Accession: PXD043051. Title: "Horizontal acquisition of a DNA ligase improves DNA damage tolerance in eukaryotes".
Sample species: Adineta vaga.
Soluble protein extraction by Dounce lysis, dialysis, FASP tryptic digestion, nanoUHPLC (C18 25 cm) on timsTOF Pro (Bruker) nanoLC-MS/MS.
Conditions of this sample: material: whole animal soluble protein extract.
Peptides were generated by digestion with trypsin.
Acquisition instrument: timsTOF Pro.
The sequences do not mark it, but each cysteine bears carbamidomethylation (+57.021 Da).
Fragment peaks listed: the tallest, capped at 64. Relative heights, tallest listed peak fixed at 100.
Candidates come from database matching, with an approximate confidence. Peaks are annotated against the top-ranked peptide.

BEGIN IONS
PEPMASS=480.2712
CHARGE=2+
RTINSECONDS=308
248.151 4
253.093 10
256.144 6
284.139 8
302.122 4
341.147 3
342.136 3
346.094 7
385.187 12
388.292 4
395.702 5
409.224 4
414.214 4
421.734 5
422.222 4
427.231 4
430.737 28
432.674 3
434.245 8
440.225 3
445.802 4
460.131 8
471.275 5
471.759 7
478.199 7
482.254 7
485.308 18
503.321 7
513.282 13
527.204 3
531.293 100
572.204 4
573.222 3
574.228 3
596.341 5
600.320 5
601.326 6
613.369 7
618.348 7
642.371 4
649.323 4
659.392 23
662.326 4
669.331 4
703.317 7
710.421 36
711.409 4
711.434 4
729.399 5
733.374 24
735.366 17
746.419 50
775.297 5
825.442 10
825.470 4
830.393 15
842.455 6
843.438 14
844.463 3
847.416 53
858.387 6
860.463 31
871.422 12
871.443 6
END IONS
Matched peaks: int. PW-CO at 256.144, int. PW at 284.139, int. PWT at 385.187, y7-H2O++ at 421.734, y7-NH3++ at 422.222, int. NSKP at 427.231, y7++ at 430.737, y3+ at 434.245, prec-NH3++ at 471.759, y4-H2O+ at 513.282, y4+ at 531.293, y5-NH3+ at 642.371, y5+ at 659.392, y6-NH3+ at 729.399, y6+ at 746.419, y7-H2O+ at 842.455, y7-NH3+ at 843.438, y7+ at 860.463
Candidate: VNSKPWTK
Confidence: 0.99
Modifications: none | Molecular formula: C44H70N12O12 | Calculated monoisotopic mass: 958.5236 Da | Precursor error: +4.4 ppm | Bonds covered: 5 of 7 | Measured neutral mass: 958.528 Da | Order not shown by the fragments: W6-K8